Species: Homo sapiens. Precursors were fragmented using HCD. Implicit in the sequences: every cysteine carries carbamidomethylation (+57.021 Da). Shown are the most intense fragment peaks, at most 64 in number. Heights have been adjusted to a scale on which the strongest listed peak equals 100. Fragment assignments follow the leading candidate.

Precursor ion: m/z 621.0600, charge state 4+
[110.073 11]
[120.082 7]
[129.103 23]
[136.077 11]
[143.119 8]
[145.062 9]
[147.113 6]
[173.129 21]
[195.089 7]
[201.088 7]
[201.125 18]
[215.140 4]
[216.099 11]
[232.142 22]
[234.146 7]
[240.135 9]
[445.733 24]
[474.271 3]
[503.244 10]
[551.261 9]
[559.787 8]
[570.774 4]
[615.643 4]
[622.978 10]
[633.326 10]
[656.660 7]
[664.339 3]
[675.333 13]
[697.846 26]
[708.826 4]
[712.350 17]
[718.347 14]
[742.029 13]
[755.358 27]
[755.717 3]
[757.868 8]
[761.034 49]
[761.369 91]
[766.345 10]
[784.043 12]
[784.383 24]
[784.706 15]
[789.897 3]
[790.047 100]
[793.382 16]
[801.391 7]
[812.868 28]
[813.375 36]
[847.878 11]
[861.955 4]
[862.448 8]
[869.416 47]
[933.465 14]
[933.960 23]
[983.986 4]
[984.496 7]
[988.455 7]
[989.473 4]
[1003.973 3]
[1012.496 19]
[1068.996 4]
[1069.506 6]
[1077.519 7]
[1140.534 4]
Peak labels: imm F = 120.08; a2 = 173.13; b2 = 201.13; b3-18 = 240.14; y7^2 = 445.73; y8^2 = 503.24; y9^2 = 559.79; y10^2 = 633.33; y17^3 = 675.33; y11^2 = 697.85; y18^3 = 718.35; y19^3 = 742.03; y12^2 = 755.36; y20^3 = 761.03; y20^3+i = 761.37; y21^3 = 790.05; y13^2 = 812.87; y13^2+i = 813.38; y14^2 = 869.42; y15^2 = 933.47; y15^2+i = 933.96; y16^2 = 983.99; y16^2+i = 984.50; y8-17 = 988.46; y17-17^2 = 1003.97; y17^2 = 1012.50; b11-18 = 1069.51
Best match: ISGAEGTKLDDEFLDMERKIDV
ID confidence: fairly high, 90%
Mods: none | Chemical formula: C106H173N27O39S | Calculated monoisotopic mass: 2480.2105 Da | Share of listed intensity explained: 66% | Source protein: Endophilin-A3 (SH3GL3, Q99963) | Taxon: Homo sapiens | Measured neutral mass: 2480.211 Da | Residues the ladder does not order: M16-V22